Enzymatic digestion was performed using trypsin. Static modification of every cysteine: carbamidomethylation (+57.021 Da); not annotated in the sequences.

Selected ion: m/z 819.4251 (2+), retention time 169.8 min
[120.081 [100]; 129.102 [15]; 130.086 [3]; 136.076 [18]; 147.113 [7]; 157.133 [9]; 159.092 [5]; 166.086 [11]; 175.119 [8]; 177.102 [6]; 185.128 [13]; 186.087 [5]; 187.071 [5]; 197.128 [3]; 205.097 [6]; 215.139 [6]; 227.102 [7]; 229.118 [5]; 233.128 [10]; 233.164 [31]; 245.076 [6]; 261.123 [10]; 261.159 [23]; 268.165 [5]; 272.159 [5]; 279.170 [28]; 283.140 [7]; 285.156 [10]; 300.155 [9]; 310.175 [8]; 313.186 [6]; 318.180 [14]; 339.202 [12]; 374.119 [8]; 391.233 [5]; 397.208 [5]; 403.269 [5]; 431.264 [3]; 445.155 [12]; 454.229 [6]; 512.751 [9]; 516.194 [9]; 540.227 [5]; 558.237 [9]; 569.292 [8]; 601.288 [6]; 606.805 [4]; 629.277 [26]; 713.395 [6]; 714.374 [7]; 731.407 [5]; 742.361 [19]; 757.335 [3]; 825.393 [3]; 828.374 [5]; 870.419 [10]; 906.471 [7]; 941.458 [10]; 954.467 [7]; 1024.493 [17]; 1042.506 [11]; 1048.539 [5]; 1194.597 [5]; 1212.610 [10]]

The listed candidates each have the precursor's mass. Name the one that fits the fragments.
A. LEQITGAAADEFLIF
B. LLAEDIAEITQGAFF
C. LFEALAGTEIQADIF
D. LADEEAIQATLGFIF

Candidate D.

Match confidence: confident, 99%
Interpreted peaks: 120.081 (imm(F)) | 157.133 (a2) | 166.086 (y1) | 177.102 (internal-GF-CO) | 185.128 (b2) | 187.071 (internal-AD) | 197.128 (internal-TL-H2O) | 205.097 (internal-GF) | 215.139 (internal-TL) | 245.076 (internal-DE) | 261.159 (y2-H2O) | 272.159 (a3) | 279.170 (y2) | 300.155 (b3) | 313.186 (internal-AIQ) | 318.180 (internal-LGF) | 374.119 (internal-DEE) | 431.264 (internal-LGFI) | 445.155 (internal-ADEE) | 540.227 (b5-H2O) | 558.237 (b5) | 629.277 (b6) | 742.361 (b7) | 870.419 (b8) | 941.458 (b9) | 1024.493 (b10-H2O) | 1042.506 (b10) | 1194.597 (b12-H2O) | 1212.610 (b12)